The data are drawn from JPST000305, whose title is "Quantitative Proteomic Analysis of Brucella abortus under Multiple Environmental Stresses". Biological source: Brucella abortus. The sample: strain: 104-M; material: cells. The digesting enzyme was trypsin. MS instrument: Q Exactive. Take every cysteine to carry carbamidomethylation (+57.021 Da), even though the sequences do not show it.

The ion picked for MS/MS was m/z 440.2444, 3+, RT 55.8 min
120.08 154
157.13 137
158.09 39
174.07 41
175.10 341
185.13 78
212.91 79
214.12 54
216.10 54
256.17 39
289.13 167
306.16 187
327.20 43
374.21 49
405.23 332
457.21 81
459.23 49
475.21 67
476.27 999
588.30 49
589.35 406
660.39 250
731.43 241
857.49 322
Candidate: TNSTAIAALAVMR
ID confidence: near certain, 99%
Modified residues: none
Formula: C55H99N17O18S
Monoisotopic mass: 1317.7075 Da
Precursor error: +3.0 ppm
Backbone bonds with an ion: 8 of 12
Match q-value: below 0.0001
Source protein: MaeB, NADP-dependent malic enzyme (maeB, Q57DB2)
Order not shown by the fragments: T1-N2, S3-A5, M12-R13
Ions assigned: 306.16 [y2] | 405.23 [y3] | 476.27 [y4] | 589.35 [y5] | 660.39 [y6] | 731.43 [y7] | 216.10 [b2] | 475.21 [b5] | 588.30 [b6] | 158.09 [y1-NH3] | 289.13 [y2-NH3] | 457.21 [b5-H2O] | 157.13 [AI-CO internal] | 185.13 [AI internal] | 256.17 [AIA internal] | 327.20 [AIAA internal]